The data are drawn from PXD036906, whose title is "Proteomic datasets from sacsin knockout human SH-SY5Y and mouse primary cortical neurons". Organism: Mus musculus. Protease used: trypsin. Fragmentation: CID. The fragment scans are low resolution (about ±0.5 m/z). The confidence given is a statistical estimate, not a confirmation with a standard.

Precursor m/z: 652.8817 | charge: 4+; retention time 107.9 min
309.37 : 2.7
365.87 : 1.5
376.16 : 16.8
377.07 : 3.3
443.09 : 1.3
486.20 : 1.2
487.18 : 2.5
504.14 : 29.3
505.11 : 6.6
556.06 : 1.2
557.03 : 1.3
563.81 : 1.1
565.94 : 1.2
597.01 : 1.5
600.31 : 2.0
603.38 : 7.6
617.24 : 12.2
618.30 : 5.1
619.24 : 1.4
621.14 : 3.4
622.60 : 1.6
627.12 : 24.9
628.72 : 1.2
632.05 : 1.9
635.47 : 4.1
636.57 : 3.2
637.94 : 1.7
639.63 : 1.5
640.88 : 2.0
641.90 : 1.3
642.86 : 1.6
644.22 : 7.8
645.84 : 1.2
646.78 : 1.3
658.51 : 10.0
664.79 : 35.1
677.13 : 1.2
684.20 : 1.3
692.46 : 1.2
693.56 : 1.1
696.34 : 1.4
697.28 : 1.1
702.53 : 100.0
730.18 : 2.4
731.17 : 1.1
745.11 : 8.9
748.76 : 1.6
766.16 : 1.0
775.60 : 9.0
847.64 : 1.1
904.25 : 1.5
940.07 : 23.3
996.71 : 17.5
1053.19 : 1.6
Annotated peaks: y2 at 504.14, b14++ at 940.07, b15++ at 996.71, y1 at 376.16, y3 at 617.24, b7++ at 658.51, b9++ at 775.60, y2 isotope at 505.11, y3 isotope at 618.30, y1 isotope at 377.07, y3++ at 309.37, y4 at 730.18, y4 isotope at 731.17
Best candidate: [TMT6plex]-K[TMT6plex]WSIENVSFGSGGALLQK[TMT6plex] (prob. 99%)
Elemental formula: C111[13C]12H197N26[15N]3O32
Mass error: -0.6 ppm
Backbone bonds with an ion: 6 of 17
Observed mass: 2607.498 Da
Order taken from the database: K1-V7, S8-F9, G10-A14